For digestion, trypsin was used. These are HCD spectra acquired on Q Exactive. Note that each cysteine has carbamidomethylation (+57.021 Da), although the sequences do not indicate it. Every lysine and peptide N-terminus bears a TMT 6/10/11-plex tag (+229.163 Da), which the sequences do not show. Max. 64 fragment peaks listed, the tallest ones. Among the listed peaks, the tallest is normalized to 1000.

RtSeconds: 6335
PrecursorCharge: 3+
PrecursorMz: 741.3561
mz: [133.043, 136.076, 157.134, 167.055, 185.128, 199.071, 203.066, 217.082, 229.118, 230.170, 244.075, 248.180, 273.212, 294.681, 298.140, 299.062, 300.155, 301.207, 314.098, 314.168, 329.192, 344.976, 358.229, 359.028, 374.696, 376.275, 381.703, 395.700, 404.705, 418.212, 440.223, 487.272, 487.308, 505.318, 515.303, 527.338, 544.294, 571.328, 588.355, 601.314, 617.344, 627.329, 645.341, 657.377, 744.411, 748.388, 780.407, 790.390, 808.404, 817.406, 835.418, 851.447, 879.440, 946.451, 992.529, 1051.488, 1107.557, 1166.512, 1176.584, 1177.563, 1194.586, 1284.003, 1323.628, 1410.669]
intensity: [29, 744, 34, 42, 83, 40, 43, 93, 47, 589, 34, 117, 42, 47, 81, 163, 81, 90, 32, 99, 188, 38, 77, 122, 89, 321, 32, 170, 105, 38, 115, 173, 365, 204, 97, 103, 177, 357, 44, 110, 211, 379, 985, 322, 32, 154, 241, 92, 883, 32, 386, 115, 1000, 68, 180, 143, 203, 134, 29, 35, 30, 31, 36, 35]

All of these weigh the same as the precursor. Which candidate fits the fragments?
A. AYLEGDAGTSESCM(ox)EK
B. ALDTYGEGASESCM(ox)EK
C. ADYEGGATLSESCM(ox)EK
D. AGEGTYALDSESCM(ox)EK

Selected: D, AGEGTYALDSESCM(ox)EK.

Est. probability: 90%
Peaks accounted for:
b7	879.440
b5	645.341
b6	808.404
imm Y	136.076
intact tag	230.170
y5-CH4SO	835.418
b5-H2O	627.329
y2-H2O	487.308
y1	376.275
a6	780.407
a5	617.344
y2	505.318
b9	1107.557
b8	992.529
b4	544.294
b3	487.272
y4-CH4SO	748.388
y7-CH4SO	1051.488
a7	851.447
int. SE	217.082
b6-H2O	790.390
b1	301.207
int. AL	185.128
int. ALD	300.155
b2	358.229
int. LD	229.118
y3-CH4SO	588.355
int. DS	203.066
a1	273.212
int. SE-H2O	199.071
b11	1323.628
b12	1410.669
int. AL-CO	157.134
b10	1194.586
imm C(cam)	133.043
b10-H2O	1176.584